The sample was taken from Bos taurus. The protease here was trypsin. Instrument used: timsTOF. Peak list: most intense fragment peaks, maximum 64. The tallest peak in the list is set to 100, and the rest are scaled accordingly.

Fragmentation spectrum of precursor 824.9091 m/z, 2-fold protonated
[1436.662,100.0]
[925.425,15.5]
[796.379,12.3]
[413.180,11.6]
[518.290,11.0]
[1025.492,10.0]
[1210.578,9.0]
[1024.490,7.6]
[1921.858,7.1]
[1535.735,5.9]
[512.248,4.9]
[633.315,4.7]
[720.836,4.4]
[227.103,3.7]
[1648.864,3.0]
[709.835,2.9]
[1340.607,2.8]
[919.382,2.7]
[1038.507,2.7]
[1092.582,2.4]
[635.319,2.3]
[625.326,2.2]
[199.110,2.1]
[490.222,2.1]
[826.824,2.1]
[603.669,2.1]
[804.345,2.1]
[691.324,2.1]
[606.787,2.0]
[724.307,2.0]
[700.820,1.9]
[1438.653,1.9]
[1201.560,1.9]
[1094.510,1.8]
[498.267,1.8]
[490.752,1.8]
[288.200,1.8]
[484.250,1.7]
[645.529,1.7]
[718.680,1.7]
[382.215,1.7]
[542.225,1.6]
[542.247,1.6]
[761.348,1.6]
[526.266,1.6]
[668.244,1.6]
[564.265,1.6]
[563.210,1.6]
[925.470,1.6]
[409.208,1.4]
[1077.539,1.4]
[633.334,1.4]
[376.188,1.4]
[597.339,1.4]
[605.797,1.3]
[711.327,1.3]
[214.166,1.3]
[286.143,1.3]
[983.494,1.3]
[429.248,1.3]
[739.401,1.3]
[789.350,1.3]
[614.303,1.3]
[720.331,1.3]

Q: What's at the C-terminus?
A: Arginine, written R.

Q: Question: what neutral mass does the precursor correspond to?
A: 1647.804 Da, the result of (m/z minus 1.00728) times 2.

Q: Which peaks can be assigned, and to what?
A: y2 288.200 | y4 518.290 | y5 633.315 | y6 796.379 | y7 925.425 | y8 1024.490 | y9 1210.578 | y9^2+ 605.797 | y11 1436.662 | y12 1535.735 | b5 625.326 | y11-18^2+ 709.835 | a5 597.339 | int. PE 227.103 | int. PEW 413.180 | int. VPEW 512.248

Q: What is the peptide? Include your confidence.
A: IVPEWVEYDTEIR
Probability correct: 0.99
Next best: none found

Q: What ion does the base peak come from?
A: At m/z 1436.662 the ion is y11, which denotes the last 11 residues (PEWVEYDTEIR), charge 1+.

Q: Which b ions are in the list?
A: b5.

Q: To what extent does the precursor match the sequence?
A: The theoretical value, m/z 824.9145, yields a relative error of -6.5 ppm.

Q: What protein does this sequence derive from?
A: UDP-glucose ceramide glucosyltransferase-like 1 (UGGT2, A0AAA9RVW3), residues 1485 to 1497.